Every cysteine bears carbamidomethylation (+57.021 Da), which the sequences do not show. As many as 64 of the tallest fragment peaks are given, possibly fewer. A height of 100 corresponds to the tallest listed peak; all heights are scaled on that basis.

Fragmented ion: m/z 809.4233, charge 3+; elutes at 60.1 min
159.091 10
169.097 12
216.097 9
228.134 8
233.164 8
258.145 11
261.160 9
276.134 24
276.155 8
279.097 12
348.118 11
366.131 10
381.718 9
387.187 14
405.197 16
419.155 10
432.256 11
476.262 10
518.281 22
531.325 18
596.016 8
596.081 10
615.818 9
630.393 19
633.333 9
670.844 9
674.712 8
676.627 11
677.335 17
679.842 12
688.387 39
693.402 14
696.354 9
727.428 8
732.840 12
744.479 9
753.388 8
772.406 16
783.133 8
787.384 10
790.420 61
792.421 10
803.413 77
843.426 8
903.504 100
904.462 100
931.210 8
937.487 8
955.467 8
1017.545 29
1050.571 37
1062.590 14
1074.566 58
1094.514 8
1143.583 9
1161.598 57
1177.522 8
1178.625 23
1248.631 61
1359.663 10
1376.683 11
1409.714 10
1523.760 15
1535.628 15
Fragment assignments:
* 276.155 = y2
* 405.197 = y3
* 518.281 = y4
* 688.387 = y6
* 803.413 = y7
* 904.462 = y8
* 1017.545 = y9
* 1074.566 = y10
* 1161.598 = y11
* 1248.631 = y12
* 1376.683 = y13
* 1523.760 = y14
* 476.262 = b5
* 677.335 = b7
* 790.420 = b8
* 903.504 = b9
* 1050.571 = b10
* 1178.625 = b11
* 633.333 = b12(2+)
* 1409.714 = b14
* 258.145 = y2-18
* 387.187 = y3-18
* 1143.583 = y11-18
* 615.818 = y12-18(2+)
* 1359.663 = y13-17
* 679.842 = y13-18(2+)
* 772.406 = b8-18
* 696.354 = b14-18(2+)
* 753.388 = b15-17(2+)
* 216.097 = internal-QS
* 233.164 = internal-LF-28
* 261.160 = internal-LF
* 276.134 = internal-FQ
Match: GPHLANSILFQSSGLTN(+0.98)GIIEEK
Probability correct: 0.99
Next best: none in contention
Mods: deamidation on N17
Molecular formula: C107H172N28O36
Backbone bonds with an ion: 15 of 22
Taxon: Homo sapiens
Neutral mass: 2425.248 Da
Residues the ladder does not order: G1-A5, N6-S7, G18-I19, E22-K23

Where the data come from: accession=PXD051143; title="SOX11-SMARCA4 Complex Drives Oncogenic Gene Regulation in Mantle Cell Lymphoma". Sample from Homo sapiens. Sample conditions: strain: JVM2; material: nuclear protein extract; genotype: BioID2-SOX11 fusion; treatment: doxycycline 0.1 ug/mL and biotin 50 uM; time: 24 h; extract: streptavidin pull-down of biotinylated proteins. The digest was prepared with trypsin. The fragmentation method was HCD, and the measurements were made on Orbitrap Fusion Lumos.